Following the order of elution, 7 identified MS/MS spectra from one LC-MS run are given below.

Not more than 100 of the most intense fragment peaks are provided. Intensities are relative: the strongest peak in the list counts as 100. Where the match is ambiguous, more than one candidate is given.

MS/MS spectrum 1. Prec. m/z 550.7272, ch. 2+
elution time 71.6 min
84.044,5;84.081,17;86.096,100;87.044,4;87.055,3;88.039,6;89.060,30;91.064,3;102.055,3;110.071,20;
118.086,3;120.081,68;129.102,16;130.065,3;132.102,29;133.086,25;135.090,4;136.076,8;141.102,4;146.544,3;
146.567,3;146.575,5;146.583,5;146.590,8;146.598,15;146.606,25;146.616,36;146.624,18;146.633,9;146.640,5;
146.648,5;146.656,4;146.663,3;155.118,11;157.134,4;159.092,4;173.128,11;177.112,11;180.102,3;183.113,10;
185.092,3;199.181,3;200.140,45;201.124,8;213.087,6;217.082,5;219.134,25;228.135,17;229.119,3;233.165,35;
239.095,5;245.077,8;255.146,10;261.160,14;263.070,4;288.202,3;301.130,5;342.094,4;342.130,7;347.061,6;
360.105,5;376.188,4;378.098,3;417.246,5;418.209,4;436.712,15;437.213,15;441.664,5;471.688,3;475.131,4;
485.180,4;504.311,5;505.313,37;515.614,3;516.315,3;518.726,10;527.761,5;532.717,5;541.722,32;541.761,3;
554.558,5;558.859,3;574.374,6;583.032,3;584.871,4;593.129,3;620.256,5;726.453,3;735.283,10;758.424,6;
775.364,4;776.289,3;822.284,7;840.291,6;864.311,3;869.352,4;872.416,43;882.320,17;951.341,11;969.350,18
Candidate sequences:
- FLDEDDM[Oxidation]SL	99%
Bonds covered: 6 of 8
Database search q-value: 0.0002
From protein: Ankyrin repeat and LEM domain-containing protein 2 (ANKLE2, Q86XL3)
Protein's organism: Homo sapiens
Measured neutral mass: 1099.440 Da
Peaks accounted for: {"immonium L/I": 86.096, "immonium F": 120.081, "a2": 233.165, "precursor-H2O++": 541.722, "y1": 132.102, "y2": 219.134, "b8": 969.350, "b7": 882.320, "b2": 261.160, "b8-H2O": 951.341, "b6": 735.283, "precursor-CH4SO++": 518.726, "y2-H2O": 201.124, "y7-H2O": 822.284, "y7": 840.291, "immonium D": 88.039, "int(DED)": 360.105, "immonium E-H2O": 84.044, "b5": 620.256, "int(DEDD)": 475.131, "b3": 376.188, "int(DED-H2O)": 342.094, "y7-CH4SO": 776.289, "int(DDM[Oxidation])": 378.098, "immonium E": 102.055, "b7-H2O": 864.311}

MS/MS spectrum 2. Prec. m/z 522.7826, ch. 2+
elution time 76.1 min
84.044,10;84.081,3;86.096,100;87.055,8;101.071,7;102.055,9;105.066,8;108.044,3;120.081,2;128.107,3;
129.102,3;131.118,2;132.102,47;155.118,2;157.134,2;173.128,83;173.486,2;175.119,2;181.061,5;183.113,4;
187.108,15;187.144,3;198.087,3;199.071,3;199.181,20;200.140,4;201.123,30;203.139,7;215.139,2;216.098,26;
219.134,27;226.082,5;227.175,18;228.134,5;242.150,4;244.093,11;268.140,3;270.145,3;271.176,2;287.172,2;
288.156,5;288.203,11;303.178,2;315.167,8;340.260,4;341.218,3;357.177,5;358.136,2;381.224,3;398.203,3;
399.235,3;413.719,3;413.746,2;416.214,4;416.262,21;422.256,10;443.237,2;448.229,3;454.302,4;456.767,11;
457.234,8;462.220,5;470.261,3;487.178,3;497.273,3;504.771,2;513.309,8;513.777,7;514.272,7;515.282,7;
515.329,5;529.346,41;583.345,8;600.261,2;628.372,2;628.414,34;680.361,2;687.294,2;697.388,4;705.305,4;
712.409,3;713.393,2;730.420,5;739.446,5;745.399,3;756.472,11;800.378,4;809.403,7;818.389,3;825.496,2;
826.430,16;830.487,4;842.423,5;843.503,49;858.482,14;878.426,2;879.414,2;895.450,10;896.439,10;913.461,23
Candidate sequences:
- LLLNENESL	99%
Bonds covered: 7 of 8
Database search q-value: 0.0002
From protein: Ribosomal L1 domain-containing protein 1 (RSL1D1, O76021)
Protein's organism: Homo sapiens
Measured neutral mass: 1043.551 Da
Peaks accounted for: {"immonium L/I": 86.096, "y1": 132.102, "y2-H2O": 201.123, "y2": 219.134, "b8": 913.461, "a2": 199.181, "b2": 227.175, "b7": 826.430, "immonium E-H2O": 84.044, "b8-H2O": 895.450, "b8-NH3": 896.439, "immonium E": 102.055, "b5": 583.345, "immonium N": 87.055, "precursor-H2O++": 513.777, "b7-NH3": 809.403, "precursor-NH3++": 514.272, "y4": 462.220, "int(LNE)": 357.177, "b3": 340.260, "y6": 705.305, "b4": 454.302, "y7-H2O": 800.378, "b6": 697.388, "y7": 818.389, "int(NENE)": 487.178, "int(LLNE)": 470.261, "int(LLN)": 341.218, "int(NEN)": 358.136, "b6-NH3": 680.361, "y6-H2O": 687.294}
Probably co-isolated: SLSQVLQRL, charge 2, m/z 522.31; its peaks: b3 288.156, y2 288.203, b4 416.214, y3 416.262, b5 515.282, y4 529.346, y5 628.414, y6 756.472, y7 843.503

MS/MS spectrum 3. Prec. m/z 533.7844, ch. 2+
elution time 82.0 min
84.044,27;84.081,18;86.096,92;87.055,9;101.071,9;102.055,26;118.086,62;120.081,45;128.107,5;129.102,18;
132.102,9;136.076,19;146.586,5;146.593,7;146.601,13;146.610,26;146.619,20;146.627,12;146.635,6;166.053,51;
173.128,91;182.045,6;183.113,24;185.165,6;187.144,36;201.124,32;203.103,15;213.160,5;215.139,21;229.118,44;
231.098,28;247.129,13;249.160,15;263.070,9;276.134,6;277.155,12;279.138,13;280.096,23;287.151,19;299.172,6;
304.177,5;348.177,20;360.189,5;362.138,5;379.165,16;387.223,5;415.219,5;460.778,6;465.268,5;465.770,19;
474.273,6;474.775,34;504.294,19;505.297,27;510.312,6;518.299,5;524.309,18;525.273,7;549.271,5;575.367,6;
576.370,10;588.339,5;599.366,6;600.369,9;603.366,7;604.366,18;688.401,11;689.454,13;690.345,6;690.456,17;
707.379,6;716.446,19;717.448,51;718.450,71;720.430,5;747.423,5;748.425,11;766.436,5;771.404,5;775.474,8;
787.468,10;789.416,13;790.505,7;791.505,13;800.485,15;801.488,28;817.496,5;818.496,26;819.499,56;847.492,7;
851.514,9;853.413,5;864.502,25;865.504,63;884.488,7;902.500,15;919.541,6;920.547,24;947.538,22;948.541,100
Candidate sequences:
- YLIQGLVNM[Oxidation]	99%
Bonds covered: 5 of 8
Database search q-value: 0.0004
From protein: BTB/POZ domain-containing adapter for CUL3-mediated RhoA degradation protein 2 (TNFAIP1, Q13829)
Protein's organism: Homo sapiens
Measured neutral mass: 1065.554 Da
Peaks accounted for: {"immonium L/I": 86.096, "y1": 166.053, "immonium Q-NH3": 84.044, "y1-CH4SO": 102.055, "y2": 280.096, "immonium Y": 136.076, "y3": 379.165, "a2": 249.160, "b2": 277.155, "b6": 688.401, "b7": 787.468, "y2-NH3": 263.070, "immonium N": 87.055, "immonium Q": 101.071, "b8-NH3": 884.488, "precursor-NH3++": 525.273, "b4": 518.299, "y3-NH3": 362.138, "y5": 549.271}
Probably co-isolated: SLFRVITEV, charge 2, m/z 532.31; its peaks: y1 118.086, b2 201.124, y2 247.129, y3 348.177, b4 504.294, b5 603.366, b6 716.446, b7 817.496

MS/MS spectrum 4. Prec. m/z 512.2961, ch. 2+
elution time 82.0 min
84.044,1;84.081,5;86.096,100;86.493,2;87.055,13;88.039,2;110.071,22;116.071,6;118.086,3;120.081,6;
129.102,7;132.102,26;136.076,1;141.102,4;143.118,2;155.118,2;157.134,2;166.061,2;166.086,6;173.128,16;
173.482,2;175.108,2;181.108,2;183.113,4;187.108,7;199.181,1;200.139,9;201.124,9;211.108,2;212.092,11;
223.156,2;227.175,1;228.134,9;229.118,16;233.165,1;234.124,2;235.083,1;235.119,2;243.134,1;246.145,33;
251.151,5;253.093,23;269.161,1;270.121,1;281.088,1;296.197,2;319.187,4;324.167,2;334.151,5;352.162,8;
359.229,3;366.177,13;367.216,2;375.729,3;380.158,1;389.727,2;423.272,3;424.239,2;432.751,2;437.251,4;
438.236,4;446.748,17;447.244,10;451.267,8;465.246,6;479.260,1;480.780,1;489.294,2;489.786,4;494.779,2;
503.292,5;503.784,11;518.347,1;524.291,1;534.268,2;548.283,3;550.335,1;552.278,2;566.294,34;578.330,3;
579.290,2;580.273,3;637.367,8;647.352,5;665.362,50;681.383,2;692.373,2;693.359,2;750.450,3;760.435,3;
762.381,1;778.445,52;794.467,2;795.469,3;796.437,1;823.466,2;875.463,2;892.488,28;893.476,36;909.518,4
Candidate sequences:
- SLIHDVINL	99%
Bonds covered: 6 of 8
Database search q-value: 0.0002
From protein: Protein furry homolog (FRY, Q5TBA9)
Protein's organism: Homo sapiens
Measured neutral mass: 1022.578 Da
Peaks accounted for: {"immonium L/I": 86.096, "b7": 778.445, "b6": 665.362, "b5": 566.294, "y2": 246.145, "b8": 892.488, "y1": 132.102, "int(HD)": 253.093, "immonium H": 110.071, "b8++": 446.748, "y2-NH3": 229.118, "a2": 173.128, "immonium N": 87.055, "int(IHD)": 366.177, "precursor-NH3++": 503.784, "y2-H2O": 228.134, "b2": 201.124, "b4": 451.267, "a6": 637.367, "int(HDV)": 352.162, "int(IHDV)": 465.246, "int(IH)": 251.151, "precursor-H2O++": 503.292, "b6-H2O": 647.352, "b8-NH3++": 438.236, "b2-H2O": 183.113, "b7-H2O": 760.435, "y3": 359.229, "a7": 750.450, "b5-H2O": 548.283, "a4": 423.272, "y6-NH3": 693.359, "y7": 823.466, "b7++": 389.727, "immonium D": 88.039, "y6-H2O": 692.373, "int(IH-CO)": 223.156, "b3-H2O": 296.197, "b8-NH3": 875.463, "int(LI)": 227.175, "int(LIHD)": 479.260, "int(LI-CO)": 199.181}

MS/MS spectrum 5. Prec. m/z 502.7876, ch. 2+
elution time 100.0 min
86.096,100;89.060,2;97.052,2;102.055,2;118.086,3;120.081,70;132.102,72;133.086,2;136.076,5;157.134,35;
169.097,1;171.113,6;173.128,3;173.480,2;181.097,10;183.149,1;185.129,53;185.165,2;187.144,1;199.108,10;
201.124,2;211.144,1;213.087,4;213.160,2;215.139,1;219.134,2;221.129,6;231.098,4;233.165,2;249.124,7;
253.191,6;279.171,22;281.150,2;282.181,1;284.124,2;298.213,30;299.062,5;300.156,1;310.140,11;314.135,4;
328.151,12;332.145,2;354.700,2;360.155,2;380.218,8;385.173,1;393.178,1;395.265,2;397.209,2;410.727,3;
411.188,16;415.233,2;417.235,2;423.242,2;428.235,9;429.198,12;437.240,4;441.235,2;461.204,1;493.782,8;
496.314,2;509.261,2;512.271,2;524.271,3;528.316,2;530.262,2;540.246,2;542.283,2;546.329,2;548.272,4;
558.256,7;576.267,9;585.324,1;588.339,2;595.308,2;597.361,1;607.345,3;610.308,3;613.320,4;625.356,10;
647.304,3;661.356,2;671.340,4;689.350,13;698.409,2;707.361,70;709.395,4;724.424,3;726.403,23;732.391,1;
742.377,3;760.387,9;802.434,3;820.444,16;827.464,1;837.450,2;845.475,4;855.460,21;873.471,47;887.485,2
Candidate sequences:
- ALLPTETFI	99%
Bonds covered: 7 of 8
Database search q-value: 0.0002
From protein: HEAT repeat-containing protein 1 (HEATR1, Q9H583)
Protein's organism: Homo sapiens
Measured neutral mass: 1003.561 Da
Peaks accounted for: {"immonium L/I": 86.096, "y1": 132.102, "y6": 707.361, "immonium F": 120.081, "b2": 185.129, "b8": 873.471, "a2": 157.134, "b3": 298.213, "b7": 726.403, "y2": 279.171, "b8-H2O": 855.460, "y7": 820.444, "y6-H2O": 689.350, "int(PTET)": 429.198, "int(PTE)": 328.151, "int(PTE-H2O)": 310.140, "int(PT)": 199.108, "b6": 625.356, "int(PT-H2O)": 181.097, "int(PTETF)": 576.267, "y3": 380.218, "precursor-H2O++": 493.782, "int(TF)": 249.124, "int(TF-CO)": 221.129, "int(PT-CO)": 171.113, "int(TE)": 231.098, "a8": 845.475, "int(TE-H2O)": 213.087, "int(TET-H2O)": 314.135, "y5": 610.308, "y7-H2O": 802.434, "b6-H2O": 607.345, "a7": 698.409, "int(LPTE)": 441.235, "b4": 395.265, "int(TET)": 332.145, "y4": 509.261, "b5": 496.314, "immonium E": 102.055, "a6": 597.361, "int(LP)": 211.144, "int(LP-CO)": 183.149}

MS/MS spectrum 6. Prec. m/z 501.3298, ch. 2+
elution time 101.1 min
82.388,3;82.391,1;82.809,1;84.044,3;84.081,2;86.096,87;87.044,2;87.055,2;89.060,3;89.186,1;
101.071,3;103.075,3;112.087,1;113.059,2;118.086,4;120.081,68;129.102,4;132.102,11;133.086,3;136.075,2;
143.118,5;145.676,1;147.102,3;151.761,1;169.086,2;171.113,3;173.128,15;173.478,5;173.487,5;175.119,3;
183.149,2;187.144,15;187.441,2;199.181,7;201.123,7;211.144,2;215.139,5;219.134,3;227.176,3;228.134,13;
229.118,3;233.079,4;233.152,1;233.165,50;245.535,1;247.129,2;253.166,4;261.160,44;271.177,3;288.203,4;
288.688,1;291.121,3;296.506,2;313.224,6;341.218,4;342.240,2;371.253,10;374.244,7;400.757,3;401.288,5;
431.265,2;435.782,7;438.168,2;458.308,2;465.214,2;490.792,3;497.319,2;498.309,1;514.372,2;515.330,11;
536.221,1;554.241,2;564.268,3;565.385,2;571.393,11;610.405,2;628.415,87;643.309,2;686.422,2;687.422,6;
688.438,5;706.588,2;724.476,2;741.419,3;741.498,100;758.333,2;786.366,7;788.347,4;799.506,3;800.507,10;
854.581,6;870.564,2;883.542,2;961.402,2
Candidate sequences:
- FLIGGLLRI	99%
Bonds covered: 8 of 8
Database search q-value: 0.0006
From protein: E3 ubiquitin-protein ligase TTC3 (TTC3, P53804)
Protein's organism: Homo sapiens
Measured neutral mass: 1000.645 Da
Peaks accounted for: {"y7": 741.498, "y6": 628.415, "immonium L/I": 86.096, "immonium F": 120.081, "a2": 233.165, "b2": 261.160, "int(IGG)": 228.134, "y5": 571.393, "y1": 132.102, "y7++": 371.253, "int(LI-CO)": 199.181, "b8++": 435.782, "b3": 374.244, "y8": 854.581, "int(IG-CO)": 143.118, "y3": 401.288, "y2": 288.203, "int(LIGG)": 341.218, "int(IG)": 171.113, "int(LI)": 227.176, "y2-NH3": 271.177, "b4": 431.265, "y7-NH3": 724.476, "b8": 870.564, "y4": 514.372, "immonium R-NH3": 112.087}

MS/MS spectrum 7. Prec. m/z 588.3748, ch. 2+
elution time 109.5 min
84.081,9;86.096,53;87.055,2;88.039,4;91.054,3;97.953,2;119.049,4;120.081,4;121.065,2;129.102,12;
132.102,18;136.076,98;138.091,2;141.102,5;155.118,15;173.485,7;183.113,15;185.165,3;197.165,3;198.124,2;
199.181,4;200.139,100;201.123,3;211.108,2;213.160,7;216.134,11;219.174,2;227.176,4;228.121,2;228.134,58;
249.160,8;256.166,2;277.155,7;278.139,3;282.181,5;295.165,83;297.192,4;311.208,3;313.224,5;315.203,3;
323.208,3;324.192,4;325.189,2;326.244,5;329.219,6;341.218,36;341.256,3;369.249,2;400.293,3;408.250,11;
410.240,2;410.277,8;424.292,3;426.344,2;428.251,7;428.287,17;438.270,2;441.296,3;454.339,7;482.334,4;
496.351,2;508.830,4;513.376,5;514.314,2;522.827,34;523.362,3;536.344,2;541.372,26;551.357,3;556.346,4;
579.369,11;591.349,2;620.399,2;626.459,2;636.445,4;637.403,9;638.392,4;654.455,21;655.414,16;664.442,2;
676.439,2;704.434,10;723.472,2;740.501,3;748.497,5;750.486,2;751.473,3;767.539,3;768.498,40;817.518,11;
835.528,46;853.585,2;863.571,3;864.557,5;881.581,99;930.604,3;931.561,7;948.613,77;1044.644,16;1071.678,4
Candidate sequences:
- NLLSKVLIYL	99%
Bonds covered: 8 of 9
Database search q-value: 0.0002
From protein: TATA-binding protein-associated factor 172 (BTAF1, O14981)
Protein's organism: Homo sapiens
Measured neutral mass: 1174.735 Da
Peaks accounted for: {"a2": 200.139, "b8": 881.581, "immonium Y": 136.076, "y2": 295.165, "y8": 948.613, "b2": 228.134, "immonium L/I": 86.096, "y7": 835.528, "b7": 768.498, "b3": 341.218, "b9++": 522.827, "y1": 132.102, "int(LSKV)": 428.287, "b6": 655.414, "b9": 1044.644, "int(LS-H2O)": 183.113, "int(SK)": 216.134, "y7-H2O": 817.518, "y3": 408.250, "precursor-H2O++": 579.369, "immonium K-NH3": 84.081, "b6-H2O": 637.403, "int(KVLI)": 454.339, "y2-H2O": 277.155, "b4": 428.251, "int(VL)": 213.160, "int(LSK)": 329.219, "a3": 313.224, "y6": 748.497, "b8-NH3": 864.557, "int(VLI)": 326.244, "int(SKV-H2O)": 297.192, "int(LL)": 227.176, "b5": 556.346, "b3-NH3": 324.192, "b6-NH3": 638.392, "int(LL-CO)": 199.181, "b7-NH3": 751.473, "int(KVL)": 341.256, "b3-H2O": 323.208, "int(SKV)": 315.203, "y8-H2O": 930.604, "b8++": 441.296, "int(LSK-H2O)": 311.208, "int(LS)": 201.123, "int(VL-CO)": 185.165, "b8-H2O": 863.571, "a7": 740.501, "y5": 620.399, "b9-NH3++": 514.314, "b4-H2O": 410.240, "a1": 87.055, "a8": 853.585, "b7-H2O": 750.486, "b2-NH3": 211.108, "int(SK-H2O)": 198.124}

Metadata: Biological source: Homo sapiens. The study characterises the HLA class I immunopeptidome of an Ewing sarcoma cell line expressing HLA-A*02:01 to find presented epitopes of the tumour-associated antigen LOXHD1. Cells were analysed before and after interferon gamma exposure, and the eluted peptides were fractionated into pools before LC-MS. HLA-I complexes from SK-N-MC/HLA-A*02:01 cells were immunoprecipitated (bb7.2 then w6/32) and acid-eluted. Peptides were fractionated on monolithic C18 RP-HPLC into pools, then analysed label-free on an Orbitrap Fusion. The sample: run type: fraction series; strain: SK-N-MC expressing HLA-A*02:01; material: cells; health: Ewing sarcoma; treatment: interferon gamma; dose: 100 IU/mL; time: 24 h; extract: HLA class I peptides (bb7.2 immunoprecipitation); fraction: 1. Proteolytic digestion was not part of the sample preparation. Precursors were fragmented using HCD; instrument: Orbitrap Fusion.